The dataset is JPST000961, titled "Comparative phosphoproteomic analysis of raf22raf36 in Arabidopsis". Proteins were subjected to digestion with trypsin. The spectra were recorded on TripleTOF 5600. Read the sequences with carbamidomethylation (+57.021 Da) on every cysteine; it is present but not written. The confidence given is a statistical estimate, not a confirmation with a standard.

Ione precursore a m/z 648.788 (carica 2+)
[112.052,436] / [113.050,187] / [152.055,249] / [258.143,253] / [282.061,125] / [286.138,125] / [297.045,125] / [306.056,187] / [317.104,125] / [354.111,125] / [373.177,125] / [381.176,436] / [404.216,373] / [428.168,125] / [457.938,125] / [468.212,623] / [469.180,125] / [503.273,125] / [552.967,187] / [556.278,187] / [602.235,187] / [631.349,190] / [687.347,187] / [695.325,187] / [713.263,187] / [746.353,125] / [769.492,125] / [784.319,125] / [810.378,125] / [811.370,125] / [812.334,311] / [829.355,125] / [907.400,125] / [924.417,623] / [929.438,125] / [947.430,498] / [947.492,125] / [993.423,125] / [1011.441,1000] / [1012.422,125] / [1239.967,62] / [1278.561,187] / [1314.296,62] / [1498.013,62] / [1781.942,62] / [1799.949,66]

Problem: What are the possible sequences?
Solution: DGLSNDQVSSM[Oxidation]K (99%)

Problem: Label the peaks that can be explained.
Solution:
a3	258.14
b3	286.14
b4	373.18
y3	381.18
y4-CH4SO	404.22
y4	468.21
b6	602.24
b7-NH3	713.26
y7	810.38
b8-H2O	811.37
b8-NH3	812.33
b8	829.36
y8-NH3	907.40
y8	924.42
y9-H2O	993.42
y9	1011.44

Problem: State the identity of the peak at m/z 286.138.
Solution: The ion at m/z 286.138 is b3, corresponding to the first 3 residues (DGL), charge 1+.

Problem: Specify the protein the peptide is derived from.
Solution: Probable calcium-binding protein CML14 (CML14, Q8VZ50), residues 4 to 15 (shared; other genes: 1).